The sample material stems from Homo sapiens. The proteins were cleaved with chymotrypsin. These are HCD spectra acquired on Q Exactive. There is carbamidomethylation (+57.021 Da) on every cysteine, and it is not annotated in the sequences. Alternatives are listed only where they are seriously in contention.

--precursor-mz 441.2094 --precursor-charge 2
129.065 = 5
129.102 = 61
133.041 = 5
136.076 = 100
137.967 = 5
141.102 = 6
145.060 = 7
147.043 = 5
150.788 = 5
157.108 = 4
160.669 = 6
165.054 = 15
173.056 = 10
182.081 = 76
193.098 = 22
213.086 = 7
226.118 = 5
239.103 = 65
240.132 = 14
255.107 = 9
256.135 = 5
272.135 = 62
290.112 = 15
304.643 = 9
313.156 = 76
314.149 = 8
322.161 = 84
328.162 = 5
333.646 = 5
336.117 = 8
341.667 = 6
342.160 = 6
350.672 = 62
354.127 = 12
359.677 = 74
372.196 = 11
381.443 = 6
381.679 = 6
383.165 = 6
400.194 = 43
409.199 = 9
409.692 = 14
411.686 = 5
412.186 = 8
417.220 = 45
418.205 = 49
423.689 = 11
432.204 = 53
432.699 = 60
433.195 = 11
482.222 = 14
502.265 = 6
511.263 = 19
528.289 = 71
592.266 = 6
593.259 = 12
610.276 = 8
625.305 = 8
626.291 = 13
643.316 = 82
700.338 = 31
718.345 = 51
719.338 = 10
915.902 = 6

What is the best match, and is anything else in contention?
RDQKDGY
Est. probability: 99%
Runners-up: none found

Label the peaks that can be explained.
182.08 (y1); 239.10 (y2); 354.13 (y3); 482.22 (y4); 272.14 (b2); 400.19 (b3); 528.29 (b4); 643.32 (b5); 322.16 (b5²⁺); 700.34 (b6); 350.67 (b6²⁺); 336.12 (y3-H2O); 593.26 (y5-NH3); 255.11 (b2-NH3); 383.17 (b3-NH3); 511.26 (b4-NH3); 256.14 (b4-NH3²⁺); 625.31 (b5-H2O); 626.29 (b5-NH3); 313.16 (b5-H2O²⁺); 341.67 (b6-H2O²⁺); 342.16 (b6-NH3²⁺); 372.20 (a3); 432.20 (p-H2O²⁺); 432.70 (p-NH3²⁺); 145.06 (int DG-CO); 173.06 (int DG); 136.08 (imm Y)

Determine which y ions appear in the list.
y1, y2, y3 and y4.

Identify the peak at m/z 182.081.
The m/z 182.081 peak is y1, meaning the last residue (Y), charge 1+.